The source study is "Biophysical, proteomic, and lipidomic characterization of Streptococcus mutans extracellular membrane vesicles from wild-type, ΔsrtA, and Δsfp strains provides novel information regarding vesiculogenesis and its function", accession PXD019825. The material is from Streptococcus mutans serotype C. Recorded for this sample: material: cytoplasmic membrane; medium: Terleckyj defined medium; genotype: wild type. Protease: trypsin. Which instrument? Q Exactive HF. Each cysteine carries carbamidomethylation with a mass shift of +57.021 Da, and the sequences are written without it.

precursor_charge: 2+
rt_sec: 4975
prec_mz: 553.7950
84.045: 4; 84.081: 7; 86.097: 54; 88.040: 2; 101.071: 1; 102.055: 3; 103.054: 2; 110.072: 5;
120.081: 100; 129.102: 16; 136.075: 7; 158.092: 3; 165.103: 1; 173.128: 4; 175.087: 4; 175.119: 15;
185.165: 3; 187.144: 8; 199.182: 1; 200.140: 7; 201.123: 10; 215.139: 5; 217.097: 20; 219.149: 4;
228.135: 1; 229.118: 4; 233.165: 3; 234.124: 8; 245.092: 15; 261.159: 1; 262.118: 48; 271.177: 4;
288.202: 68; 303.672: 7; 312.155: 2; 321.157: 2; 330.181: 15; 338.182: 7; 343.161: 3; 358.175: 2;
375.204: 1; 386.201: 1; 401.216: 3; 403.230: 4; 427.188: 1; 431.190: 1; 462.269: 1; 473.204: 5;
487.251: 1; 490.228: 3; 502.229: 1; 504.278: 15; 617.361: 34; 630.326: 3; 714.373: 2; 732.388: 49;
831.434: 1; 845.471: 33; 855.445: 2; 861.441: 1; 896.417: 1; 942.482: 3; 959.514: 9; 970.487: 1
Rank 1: FNIDITDLR (prob. 99%)
Molecular formula: C49H79N13O16
Theoretical neutral mass: 1105.5768 Da
Bond coverage: 8 of 8
Residues whose order the peaks leave open: none
Interpreted peaks:
y1	175.119
y2	288.202
y3	403.230
y4	504.278
y5	617.361
y6	732.388
y7	845.471
y8	959.514
b2	262.118
b3	375.204
b4	490.228
y1-NH3	158.092
y2-NH3	271.177
y3-NH3	386.201
y4-NH3	487.251
y6-H2O	714.373
y8-NH3	942.482
b2-NH3	245.092
b3-NH3	358.175
b4-NH3	473.204
a2	234.124
int IT-CO	187.144
int NI-CO	200.140
int ID-CO	201.123
int IT	215.139
int NI	228.135
int ID	229.118
int NID	343.161
imm. L/I	86.097
imm. D	88.040
imm. F	120.081